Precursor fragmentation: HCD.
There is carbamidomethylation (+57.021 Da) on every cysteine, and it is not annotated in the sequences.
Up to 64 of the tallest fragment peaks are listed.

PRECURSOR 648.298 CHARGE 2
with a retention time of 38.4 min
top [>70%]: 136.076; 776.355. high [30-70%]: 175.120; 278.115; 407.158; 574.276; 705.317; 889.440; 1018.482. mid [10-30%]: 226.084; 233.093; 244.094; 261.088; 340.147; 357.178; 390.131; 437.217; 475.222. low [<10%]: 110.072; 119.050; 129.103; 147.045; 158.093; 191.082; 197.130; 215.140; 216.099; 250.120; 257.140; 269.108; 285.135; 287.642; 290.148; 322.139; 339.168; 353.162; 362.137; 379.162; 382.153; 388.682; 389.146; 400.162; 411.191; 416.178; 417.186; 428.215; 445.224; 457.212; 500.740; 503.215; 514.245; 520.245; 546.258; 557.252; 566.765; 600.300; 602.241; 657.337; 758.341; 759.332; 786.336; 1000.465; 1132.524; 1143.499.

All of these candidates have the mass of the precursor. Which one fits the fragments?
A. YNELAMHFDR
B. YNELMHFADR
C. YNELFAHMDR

A.

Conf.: very strong, 99%
Peak assignments:
ion	m/z
imm H	110.072
imm Y	136.076
y1-NH3	158.093
y1	175.120
internal-NE-CO	216.099
internal-NE-H2O	226.084
internal-NE	244.094
a2	250.120
internal-HF-CO	257.140
b2-NH3	261.088
internal-MH	269.108
b2	278.115
internal-HF	285.135
y2	290.148
internal-NEL-H2O	339.168
internal-AMH	340.147
y5++	353.162
internal-NEL	357.178
a3	379.162
y6++	388.682
b3-H2O	389.146
b3-NH3	390.131
internal-HFD	400.162
b3	407.158
internal-MHF	416.178
internal-NELA	428.215
y3	437.217
y7++	445.224
y8-H2O++	500.740
b4-NH3	503.215
b4	520.245
y4-NH3	557.252
y9++	566.765
y4	574.276
y5	705.317
y6-H2O	758.341
y6-NH3	759.332
y6	776.355
y7	889.440
y8-H2O	1000.465
y8	1018.482
y9	1132.524